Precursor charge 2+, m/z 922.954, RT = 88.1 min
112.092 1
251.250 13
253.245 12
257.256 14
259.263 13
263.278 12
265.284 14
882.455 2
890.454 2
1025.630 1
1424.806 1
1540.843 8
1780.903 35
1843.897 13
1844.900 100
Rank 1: (ac)-M(ox)DDREDLVYQAK(tmtpro), toss-up, 60%
Precursor neutral mass: 1843.893 Da
Peak identities: 1844.900 is p; 1540.843 is y(10); 1025.630 is y(6)

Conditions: Organism of origin: Cricetulus griseus. Recorded for this sample: run type: fraction series; strain: CHO-K1 GS; material: cells; extract: tryptic peptides, high pH reversed-phase fraction; fraction: fraction 1. The enzyme used for digestion was trypsin. What were the spectra measured on? timsTOF Pro.